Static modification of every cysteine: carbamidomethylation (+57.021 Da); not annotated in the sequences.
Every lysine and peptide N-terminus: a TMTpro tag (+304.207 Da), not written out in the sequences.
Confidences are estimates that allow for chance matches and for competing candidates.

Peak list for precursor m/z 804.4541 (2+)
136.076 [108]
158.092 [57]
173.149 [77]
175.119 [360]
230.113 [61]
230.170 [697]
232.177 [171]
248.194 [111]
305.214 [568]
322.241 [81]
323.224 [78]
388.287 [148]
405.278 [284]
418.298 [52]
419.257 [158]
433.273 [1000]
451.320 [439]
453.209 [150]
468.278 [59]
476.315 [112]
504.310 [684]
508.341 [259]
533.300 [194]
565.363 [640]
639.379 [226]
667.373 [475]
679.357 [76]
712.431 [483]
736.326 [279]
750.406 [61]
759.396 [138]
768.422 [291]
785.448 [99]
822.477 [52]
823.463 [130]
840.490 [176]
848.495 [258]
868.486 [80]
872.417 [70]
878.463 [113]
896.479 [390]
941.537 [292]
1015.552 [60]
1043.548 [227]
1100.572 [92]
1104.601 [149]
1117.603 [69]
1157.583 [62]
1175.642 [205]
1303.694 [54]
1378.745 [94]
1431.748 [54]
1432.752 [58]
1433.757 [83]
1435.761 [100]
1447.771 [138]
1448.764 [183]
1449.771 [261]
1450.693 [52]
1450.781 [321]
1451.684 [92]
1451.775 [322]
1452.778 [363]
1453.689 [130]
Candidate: QAYTQFGGK [0.99]
Mass error: -1.7 ppm
Taxon: Mus musculus
Annotated peaks: 136.076 -> imm. Y, 230.113 -> internal TQ, 305.214 -> whole tag, 405.278 -> a1, 433.273 -> b1, 451.320 -> y1, 476.315 -> a2, 504.310 -> b2, 508.341 -> y2, 565.363 -> y3, 639.379 -> a3, 667.373 -> b3, 712.431 -> y4, 750.406 -> b4-18, 768.422 -> b4, 823.463 -> y5-17, 840.490 -> y5, 868.486 -> a5, 878.463 -> b5-18, 896.479 -> b5, 941.537 -> y6, 1015.552 -> a6, 1043.548 -> b6, 1100.572 -> b7, 1104.601 -> y7, 1157.583 -> b8, 1175.642 -> y8

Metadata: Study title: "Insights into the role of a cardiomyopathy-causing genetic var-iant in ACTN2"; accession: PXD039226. The sample was prepared from Mus musculus. Experimental condition: strain: C57BL/6J; material: embryonic heart ventricle; time: embryonic day 15.5; multiplexed genotypes: wild type and homozygous Actn2 p.Met228Thr (6 each). Cleavage enzyme: trypsin. The mass spectrometer was Q Exactive HF.